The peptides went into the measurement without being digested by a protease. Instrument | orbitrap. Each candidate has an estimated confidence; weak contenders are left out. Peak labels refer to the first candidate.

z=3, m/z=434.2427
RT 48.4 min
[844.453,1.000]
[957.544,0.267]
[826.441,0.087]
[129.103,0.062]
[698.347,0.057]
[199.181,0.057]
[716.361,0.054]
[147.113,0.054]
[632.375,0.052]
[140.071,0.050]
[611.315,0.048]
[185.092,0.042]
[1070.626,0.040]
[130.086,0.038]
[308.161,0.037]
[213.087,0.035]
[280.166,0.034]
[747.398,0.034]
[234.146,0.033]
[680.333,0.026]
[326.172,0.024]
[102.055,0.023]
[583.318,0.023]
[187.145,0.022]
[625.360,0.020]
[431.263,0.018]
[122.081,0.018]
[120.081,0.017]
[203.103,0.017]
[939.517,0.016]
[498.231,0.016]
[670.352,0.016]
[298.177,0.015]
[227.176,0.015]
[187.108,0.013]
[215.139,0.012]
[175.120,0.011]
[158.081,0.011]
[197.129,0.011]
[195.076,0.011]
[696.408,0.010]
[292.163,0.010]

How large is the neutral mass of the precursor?
Taking the proton mass 1.00728 off the m/z and then multiplying by 3 gives 1299.706 Da.

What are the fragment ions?
a1+ = 102.055 | y1-H2O+ = 129.103 | y1-NH3+ = 130.086 | y1+ = 147.113 | int. TI-CO = 187.145 | int. TI-H2O = 197.129 | int. IL-CO = 199.181 | a2+ = 203.103 | b2-H2O+ = 213.087 | int. TI = 215.139 | int. IL = 227.176 | y2+ = 234.146 | b3-H2O+ = 326.172 | int. PDRE = 498.231 | int. PDREL = 611.315 | y5+ = 632.375 | int. PDRELS = 698.347 | y6+ = 747.398 | y7-H2O+ = 826.441 | y7+ = 844.453 | y8-H2O+ = 939.517 | y8+ = 957.544 | y9+ = 1070.626

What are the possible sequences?
ETILPDRELSK
Estimated probability: 99%

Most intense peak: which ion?
Peak at m/z 844.453, assigned y7+: the last 7 residues (PDRELSK), charge 1+.